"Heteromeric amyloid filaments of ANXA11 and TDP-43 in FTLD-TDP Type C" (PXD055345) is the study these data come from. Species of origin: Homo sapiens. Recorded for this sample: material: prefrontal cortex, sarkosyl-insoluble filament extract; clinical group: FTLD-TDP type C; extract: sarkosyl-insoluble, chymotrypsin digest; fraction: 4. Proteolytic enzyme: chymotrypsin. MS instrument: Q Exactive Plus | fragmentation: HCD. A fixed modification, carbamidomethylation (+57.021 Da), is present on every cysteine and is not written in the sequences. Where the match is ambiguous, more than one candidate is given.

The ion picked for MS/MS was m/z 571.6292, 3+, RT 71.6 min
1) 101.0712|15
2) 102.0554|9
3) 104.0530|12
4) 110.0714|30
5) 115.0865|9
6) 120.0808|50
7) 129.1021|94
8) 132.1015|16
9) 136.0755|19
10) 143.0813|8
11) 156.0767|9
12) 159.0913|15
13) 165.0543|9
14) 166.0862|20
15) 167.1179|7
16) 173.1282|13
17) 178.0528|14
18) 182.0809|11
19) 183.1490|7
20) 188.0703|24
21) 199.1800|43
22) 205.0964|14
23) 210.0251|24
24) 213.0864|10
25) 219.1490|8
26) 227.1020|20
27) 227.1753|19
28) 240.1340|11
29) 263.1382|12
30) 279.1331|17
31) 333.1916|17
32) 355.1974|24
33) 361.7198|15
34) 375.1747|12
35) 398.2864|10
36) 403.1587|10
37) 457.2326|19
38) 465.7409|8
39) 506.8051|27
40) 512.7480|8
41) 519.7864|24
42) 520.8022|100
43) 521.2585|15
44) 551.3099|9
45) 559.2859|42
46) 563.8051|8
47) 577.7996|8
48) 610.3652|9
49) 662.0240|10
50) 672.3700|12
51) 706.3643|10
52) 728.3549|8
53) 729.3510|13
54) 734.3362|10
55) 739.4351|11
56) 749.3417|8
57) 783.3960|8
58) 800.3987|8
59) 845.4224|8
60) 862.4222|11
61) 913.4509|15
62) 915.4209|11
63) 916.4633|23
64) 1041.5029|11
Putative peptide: RKLPDGMDQLPEKW
Reliability: confident, 99%
Modifications: none; Theoretical neutral mass: 1711.8716 Da; Precursor error: -3.4 ppm; Intensity explained: 22%; Cleavages seen: 7 of 13; Order not fixed by the main ion series: R1-L3, P4-D5, G6-D8, P11-E12
Labelled peaks: 101.07 = Q immonium, 102.06 = E immonium, 104.05 = M immonium, 159.09 = W immonium, 205.10 = y1, 333.19 = y2, 398.29 = b3, 457.23 = b8++, 512.75 = b9-NH3++, 521.26 = b9++, 559.29 = y4, 577.80 = b10++, 610.37 = b5, 672.37 = y5, 783.40 = y6-NH3, 913.45 = b8, 1041.50 = b9